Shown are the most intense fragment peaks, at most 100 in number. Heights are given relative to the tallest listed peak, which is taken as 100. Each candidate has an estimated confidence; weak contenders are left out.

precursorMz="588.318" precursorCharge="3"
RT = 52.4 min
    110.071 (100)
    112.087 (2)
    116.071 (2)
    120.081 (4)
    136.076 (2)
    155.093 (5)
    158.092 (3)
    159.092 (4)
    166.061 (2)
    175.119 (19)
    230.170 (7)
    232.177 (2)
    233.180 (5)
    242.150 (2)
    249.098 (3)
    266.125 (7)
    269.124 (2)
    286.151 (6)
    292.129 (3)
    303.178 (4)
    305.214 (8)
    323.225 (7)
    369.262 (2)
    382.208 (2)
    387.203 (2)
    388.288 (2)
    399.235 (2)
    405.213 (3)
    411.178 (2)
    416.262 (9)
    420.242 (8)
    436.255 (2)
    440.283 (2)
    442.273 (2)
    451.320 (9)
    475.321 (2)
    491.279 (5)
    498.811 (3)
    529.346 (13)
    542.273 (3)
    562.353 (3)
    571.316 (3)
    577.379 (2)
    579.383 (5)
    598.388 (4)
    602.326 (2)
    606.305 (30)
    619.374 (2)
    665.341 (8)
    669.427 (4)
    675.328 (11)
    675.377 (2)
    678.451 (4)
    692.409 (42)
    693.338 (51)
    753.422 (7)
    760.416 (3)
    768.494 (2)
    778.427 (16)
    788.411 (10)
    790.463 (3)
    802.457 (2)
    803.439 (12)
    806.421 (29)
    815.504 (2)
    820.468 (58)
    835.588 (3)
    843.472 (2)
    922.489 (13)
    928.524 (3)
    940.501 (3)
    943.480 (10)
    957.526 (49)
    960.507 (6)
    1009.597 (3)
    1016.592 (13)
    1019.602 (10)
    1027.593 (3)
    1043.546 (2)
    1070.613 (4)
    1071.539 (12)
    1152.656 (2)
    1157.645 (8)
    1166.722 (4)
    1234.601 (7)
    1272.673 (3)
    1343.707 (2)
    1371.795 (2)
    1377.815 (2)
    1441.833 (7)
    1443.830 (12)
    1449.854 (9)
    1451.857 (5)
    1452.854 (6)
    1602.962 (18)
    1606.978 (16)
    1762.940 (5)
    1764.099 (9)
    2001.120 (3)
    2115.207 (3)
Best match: [TMTpro]-DADSIHQYLLQR
Conf.: 0.99
Elemental formula: C71[13C]7H124N20[15N]2O24
Calculated mass: 1761.9334 Da
Intensity explained: 68%
Backbone bonds with an ion: 11 of 11
Protein: Aminopeptidase (Npepps, F1M9V7)
Protein's organism: Rattus norvegicus
Measured neutral mass: 1761.932 Da
Order not fixed by the main ion series: none
Ion assignments: 110.071 H immonium, 112.087 R-NH3 immonium, 136.076 Y immonium, 158.092 y1-NH3, 175.119 y1, 242.150 internal LQ, 266.125 internal HQ, 286.151 y2-NH3, 292.129 internal QY, 303.178 y2, 305.214 whole tag, 399.235 y3-NH3, 405.213 internal QYL, 416.262 y3, 420.242 b1, 491.279 b2, 529.346 y4, 542.273 internal IHQY, 606.305 b3, 665.341 b9-H2O++, 675.328 b4-H2O, 675.377 y5-NH3, 692.409 y5, 693.338 b4, 778.427 a5, 788.411 b5-H2O, 803.439 y6-NH3, 806.421 b5, 820.468 y6, 940.501 y7-NH3, 943.480 b6, 957.526 y7, 1043.546 a7, 1070.613 y8, 1071.539 b7, 1157.645 y9, 1234.601 b8, 1272.673 y10, 1343.707 y11, 1762.940 p

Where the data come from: This one is from Rattus norvegicus. Recorded for this sample: material: hippocampus; time: aged (70 weeks old at start); tmt mix: ethanol gavage and water gavage rats; fraction: 24. Digest: trypsin. Instrument | Q Exactive HF.